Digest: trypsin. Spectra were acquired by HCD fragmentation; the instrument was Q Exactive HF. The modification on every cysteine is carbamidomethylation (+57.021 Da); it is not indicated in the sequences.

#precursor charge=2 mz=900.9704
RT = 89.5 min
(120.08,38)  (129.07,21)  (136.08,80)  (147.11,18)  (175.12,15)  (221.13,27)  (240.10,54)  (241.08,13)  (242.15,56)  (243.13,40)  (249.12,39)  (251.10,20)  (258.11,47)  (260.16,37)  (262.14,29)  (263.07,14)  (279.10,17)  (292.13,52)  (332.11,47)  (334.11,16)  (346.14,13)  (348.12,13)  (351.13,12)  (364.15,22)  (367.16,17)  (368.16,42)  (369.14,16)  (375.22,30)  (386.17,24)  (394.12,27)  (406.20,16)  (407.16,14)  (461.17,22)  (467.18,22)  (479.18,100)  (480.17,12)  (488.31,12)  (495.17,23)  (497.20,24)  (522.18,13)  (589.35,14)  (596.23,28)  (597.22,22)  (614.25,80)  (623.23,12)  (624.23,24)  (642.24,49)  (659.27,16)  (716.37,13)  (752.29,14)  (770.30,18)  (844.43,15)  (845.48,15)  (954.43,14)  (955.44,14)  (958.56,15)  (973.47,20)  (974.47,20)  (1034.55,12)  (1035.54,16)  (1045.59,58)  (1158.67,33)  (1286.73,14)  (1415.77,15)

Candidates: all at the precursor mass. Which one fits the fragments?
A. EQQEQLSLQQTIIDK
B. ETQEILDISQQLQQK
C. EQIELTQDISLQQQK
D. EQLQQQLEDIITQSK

A. In terms of matched b and y ions, the counts are 13 for A, 1 for B, 2 for C and 2 for D.

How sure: 0.99
Peak identities:
mz,ion
147.11,y1
240.10,b2-H2O
241.08,b2-NH3
258.11,b2
262.14,y2
368.16,b3-H2O
369.14,b3-NH3
375.22,y3
386.17,b3
488.31,y4
497.20,b4-H2O
589.35,y5
845.48,y7
958.56,y8
1045.59,y9
1158.67,y10
1286.73,y11
1415.77,y12
Probably co-isolated: M(ox)AEIGEHVAPSEAANSLEQAQAAAER/3 at m/z 899.42, with y1 175.12, b3 348.12, y7 716.37, y8 844.43, b9 954.43, y9 973.47